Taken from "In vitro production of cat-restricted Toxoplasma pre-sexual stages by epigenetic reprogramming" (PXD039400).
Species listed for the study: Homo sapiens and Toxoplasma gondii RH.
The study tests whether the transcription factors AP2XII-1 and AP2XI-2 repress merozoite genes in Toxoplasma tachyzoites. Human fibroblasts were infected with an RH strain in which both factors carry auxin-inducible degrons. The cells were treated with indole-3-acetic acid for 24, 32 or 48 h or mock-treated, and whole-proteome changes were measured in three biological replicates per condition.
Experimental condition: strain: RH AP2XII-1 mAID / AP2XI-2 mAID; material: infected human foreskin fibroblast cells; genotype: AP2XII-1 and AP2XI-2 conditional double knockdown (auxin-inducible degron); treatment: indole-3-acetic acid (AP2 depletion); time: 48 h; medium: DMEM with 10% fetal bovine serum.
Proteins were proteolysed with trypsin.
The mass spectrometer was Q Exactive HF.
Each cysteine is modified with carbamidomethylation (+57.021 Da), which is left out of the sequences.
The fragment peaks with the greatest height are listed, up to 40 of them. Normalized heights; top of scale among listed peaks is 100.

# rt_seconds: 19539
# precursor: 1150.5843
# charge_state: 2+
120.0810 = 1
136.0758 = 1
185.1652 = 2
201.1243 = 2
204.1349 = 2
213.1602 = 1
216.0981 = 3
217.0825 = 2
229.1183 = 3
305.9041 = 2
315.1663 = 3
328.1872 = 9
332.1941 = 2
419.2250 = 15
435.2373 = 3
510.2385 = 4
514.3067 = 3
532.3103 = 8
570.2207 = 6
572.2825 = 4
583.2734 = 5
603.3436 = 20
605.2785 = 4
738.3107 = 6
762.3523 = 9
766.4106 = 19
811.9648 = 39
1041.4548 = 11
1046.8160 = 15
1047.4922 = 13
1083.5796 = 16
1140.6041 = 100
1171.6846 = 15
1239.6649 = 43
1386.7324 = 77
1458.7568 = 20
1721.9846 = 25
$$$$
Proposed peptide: IVDTNGAGDAFVGGFLYALSQGK, probability 0.99
Mods: none
Calculated monoisotopic mass: 2299.1485 Da
Precursor error: +2.4 ppm
Bond coverage: 12 of 22
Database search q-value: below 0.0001
Measured neutral mass: 2299.154 Da
Matched peaks: 120.08 imm F, 136.08 imm Y, 185.17 a(2)+, 201.12 internal-LS, 204.13 y(2)+, 213.16 b(2)+, 216.10 internal-TN, 217.08 internal-DT, 315.17 y(3)-NH3+, 328.19 b(3)+, 332.19 y(3)+, 419.23 y(4)+, 532.31 y(5)+, 583.27 b(6)-NH3+, 603.34 y(6)+, 766.41 y(7)+, 1083.58 y(10)+, 1140.60 y(11)+, 1239.66 y(12)+, 1386.73 y(13)+